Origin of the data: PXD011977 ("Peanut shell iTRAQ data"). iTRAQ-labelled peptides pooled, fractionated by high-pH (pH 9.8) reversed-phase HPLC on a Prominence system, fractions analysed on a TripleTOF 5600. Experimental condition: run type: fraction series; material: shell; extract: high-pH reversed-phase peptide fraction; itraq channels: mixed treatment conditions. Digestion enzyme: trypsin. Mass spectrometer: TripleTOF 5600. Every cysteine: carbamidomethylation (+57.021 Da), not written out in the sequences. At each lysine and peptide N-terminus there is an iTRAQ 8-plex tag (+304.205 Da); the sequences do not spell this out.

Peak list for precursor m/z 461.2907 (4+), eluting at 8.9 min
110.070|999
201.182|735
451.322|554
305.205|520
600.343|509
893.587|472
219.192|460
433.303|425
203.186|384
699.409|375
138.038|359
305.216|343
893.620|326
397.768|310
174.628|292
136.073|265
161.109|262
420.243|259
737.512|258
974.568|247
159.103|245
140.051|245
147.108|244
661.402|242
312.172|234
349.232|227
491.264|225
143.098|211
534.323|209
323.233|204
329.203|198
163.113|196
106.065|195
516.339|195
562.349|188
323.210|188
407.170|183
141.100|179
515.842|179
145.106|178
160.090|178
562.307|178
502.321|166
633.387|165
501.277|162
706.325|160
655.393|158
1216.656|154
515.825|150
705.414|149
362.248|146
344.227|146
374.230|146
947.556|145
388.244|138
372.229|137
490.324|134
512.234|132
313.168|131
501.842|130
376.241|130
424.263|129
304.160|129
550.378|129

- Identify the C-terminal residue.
  Arginine, symbol R.

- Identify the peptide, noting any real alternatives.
  KGVHIVVATPGR, firm, 98%

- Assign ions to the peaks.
  501.277	y5
600.343	y6
699.409	y7
737.512	b1
397.768	b2^2
893.587	b3
515.842	b4^2
344.227	b4^3
312.172	y3-NH3
110.070	imm(H)
516.339	b4^2 M+1

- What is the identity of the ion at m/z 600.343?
  Identity of m/z 600.343: y6 - the last 6 residues (VATPGR), charge 1+.

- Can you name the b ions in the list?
  b1, b2, b3 and b4.

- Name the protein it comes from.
  RNA helicase (Ahy_A05g021894, A0A445CYT6), residues 295 to 306 (not unique: other genes encoding it, 4).